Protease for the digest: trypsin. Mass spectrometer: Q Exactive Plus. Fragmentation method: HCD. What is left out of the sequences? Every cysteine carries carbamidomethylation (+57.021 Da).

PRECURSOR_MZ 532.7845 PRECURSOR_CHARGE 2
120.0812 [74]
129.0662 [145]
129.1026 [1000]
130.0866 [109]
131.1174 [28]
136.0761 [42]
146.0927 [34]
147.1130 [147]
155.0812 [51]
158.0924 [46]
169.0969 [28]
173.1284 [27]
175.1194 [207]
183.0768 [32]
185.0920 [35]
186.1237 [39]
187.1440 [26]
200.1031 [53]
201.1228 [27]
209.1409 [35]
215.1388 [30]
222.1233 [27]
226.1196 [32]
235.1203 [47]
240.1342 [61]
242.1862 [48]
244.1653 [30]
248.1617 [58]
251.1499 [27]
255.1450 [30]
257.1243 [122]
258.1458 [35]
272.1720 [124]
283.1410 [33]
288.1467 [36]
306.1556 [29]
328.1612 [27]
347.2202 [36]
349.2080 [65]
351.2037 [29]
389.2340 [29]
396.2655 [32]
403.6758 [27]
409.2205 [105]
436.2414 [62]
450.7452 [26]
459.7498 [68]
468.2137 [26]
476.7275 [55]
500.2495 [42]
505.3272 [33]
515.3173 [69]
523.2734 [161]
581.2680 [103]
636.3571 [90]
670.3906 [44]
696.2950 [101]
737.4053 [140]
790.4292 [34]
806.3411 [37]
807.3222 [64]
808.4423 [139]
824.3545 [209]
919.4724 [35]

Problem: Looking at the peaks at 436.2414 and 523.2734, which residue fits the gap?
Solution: Gap of 87.0320 observed, consistent with residue mass 87.0320 for serine (S).

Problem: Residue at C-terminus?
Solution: Lysine, symbol K.

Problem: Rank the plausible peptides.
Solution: GAQATLSSTTK
Confidence: almost certain

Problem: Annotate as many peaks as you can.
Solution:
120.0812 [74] [?]
129.0662 [145] [b2]
129.1026 [1000] [y1-H2O]
130.0866 [109] [y1-NH3]
131.1174 [28] [?]
136.0761 [42] [?]
146.0927 [34] [?]
147.1130 [147] [y1]
155.0812 [51] [?]
158.0924 [46] [?]
169.0969 [28] [?]
173.1284 [27] [?]
175.1194 [207] [?]
183.0768 [32] [?]
185.0920 [35] [?]
186.1237 [39] [?]
187.1440 [26] [?]
200.1031 [53] [?]
201.1228 [27] [?]
209.1409 [35] [?]
215.1388 [30] [?]
222.1233 [27] [?]
226.1196 [32] [?]
235.1203 [47] [?]
240.1342 [61] [?]
242.1862 [48] [?]
244.1653 [30] [?]
248.1617 [58] [y2]
251.1499 [27] [?]
255.1450 [30] [?]
257.1243 [122] [b3]
258.1458 [35] [?]
272.1720 [124] [?]
283.1410 [33] [?]
288.1467 [36] [?]
306.1556 [29] [?]
328.1612 [27] [b4]
347.2202 [36] [?]
349.2080 [65] [y3]
351.2037 [29] [?]
389.2340 [29] [?]
396.2655 [32] [?]
403.6758 [27] [?]
409.2205 [105] [?]
436.2414 [62] [y4]
450.7452 [26] [?]
459.7498 [68] [y9-H2O++]
468.2137 [26] [?]
476.7275 [55] [?]
500.2495 [42] [?]
505.3272 [33] [?]
515.3173 [69] [?]
523.2734 [161] [y5]
581.2680 [103] [?]
636.3571 [90] [y6]
670.3906 [44] [?]
696.2950 [101] [?]
737.4053 [140] [y7]
790.4292 [34] [y8-H2O]
806.3411 [37] [?]
807.3222 [64] [?]
808.4423 [139] [y8]
824.3545 [209] [?]
919.4724 [35] [y9-NH3]
Looks chimeric with: LKQDGDSFR/2 at m/z 533.27, with y1 175.12, b2 242.19, y3 409.22, y5 581.27, y6 696.30, y7 824.35